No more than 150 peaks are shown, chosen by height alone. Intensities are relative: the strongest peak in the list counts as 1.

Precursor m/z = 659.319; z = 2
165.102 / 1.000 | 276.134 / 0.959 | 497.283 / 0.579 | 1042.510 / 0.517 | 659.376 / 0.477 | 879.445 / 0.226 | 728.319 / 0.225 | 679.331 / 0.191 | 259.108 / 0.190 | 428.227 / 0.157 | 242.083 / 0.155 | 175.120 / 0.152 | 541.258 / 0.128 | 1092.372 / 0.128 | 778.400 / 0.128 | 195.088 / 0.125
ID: FQYTVNHSGHK
How sure: 99%
Next best: none
PTMs: none; Calculated mass: 1316.6262 Da; Bonds covered: 5 of 10; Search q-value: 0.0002; Order not fixed by the main ion series: F1-Q2, N6-H7, S8-K11
Assigned peaks:
* 195.088 = internal-GH
* 259.108 = b2-NH3
* 276.134 = b2
* 428.227 = y4
* 679.331 = y6
* 778.400 = y7
* 879.445 = y8
* 1042.510 = y9

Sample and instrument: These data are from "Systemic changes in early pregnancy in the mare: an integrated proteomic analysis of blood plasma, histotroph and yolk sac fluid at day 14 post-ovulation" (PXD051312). Sample origin: Equus caballus. Digestion was done with trypsin. The technique used to fragment the peptides was HCD.